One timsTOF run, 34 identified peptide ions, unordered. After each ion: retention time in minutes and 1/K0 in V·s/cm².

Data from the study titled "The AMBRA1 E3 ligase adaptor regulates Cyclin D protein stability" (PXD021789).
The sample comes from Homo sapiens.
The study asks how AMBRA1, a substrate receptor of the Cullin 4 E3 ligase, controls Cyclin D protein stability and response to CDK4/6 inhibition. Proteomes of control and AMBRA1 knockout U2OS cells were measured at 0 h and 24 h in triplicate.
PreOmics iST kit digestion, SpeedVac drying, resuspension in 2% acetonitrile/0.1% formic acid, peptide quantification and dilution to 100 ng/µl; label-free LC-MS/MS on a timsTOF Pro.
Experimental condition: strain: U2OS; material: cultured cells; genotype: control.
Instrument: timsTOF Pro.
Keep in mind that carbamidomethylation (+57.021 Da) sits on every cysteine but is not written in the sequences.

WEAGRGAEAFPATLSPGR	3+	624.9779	24.1	0.922
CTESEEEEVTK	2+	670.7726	3.8	0.934
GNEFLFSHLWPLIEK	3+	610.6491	34.3	0.938
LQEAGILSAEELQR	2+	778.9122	20.3	1.046
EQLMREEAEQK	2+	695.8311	5.5	0.984
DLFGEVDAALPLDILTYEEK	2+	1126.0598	40.5	1.259
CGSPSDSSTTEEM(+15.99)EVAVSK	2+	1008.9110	9.6	1.123
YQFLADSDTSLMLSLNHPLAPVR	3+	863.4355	31.1	1.105
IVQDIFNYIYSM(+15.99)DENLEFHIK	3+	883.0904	34.5	1.073
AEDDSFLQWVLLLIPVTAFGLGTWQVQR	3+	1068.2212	47.2	1.090
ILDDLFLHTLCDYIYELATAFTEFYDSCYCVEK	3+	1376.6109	47.2	1.204
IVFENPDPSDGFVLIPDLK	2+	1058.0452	33.6	1.202
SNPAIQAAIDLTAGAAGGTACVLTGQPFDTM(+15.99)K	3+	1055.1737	35.6	1.118
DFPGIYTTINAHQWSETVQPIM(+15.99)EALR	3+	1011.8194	32.7	1.063
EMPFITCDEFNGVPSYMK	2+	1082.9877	28.7	1.227
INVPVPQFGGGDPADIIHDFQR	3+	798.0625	31.7	0.941
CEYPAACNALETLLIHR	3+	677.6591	28.2	0.984
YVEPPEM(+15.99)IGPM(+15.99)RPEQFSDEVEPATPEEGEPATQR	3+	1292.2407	20.6	1.140
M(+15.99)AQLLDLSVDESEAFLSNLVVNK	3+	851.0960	39.9	1.068
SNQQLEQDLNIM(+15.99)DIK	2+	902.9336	20.6	1.124
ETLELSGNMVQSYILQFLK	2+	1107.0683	41.6	1.243
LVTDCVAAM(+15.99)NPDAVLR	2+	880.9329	19.4	1.118
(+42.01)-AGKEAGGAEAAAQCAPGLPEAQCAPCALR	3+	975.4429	17.4	1.038
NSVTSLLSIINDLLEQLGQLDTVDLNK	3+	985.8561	47.2	1.056
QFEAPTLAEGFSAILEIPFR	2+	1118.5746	42.4	1.240
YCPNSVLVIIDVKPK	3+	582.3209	25.0	0.913
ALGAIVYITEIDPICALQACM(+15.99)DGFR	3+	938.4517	39.2	1.027
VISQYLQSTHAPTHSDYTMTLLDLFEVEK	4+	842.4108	33.5	1.075
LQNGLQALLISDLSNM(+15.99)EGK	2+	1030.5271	30.6	1.198
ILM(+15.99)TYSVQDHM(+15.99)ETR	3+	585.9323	11.1	0.855
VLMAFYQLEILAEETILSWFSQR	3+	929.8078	47.2	1.143
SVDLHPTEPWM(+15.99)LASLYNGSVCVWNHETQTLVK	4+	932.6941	32.5	1.107
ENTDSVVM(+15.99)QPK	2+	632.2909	6.2	0.948
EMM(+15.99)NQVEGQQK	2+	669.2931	2.6	0.949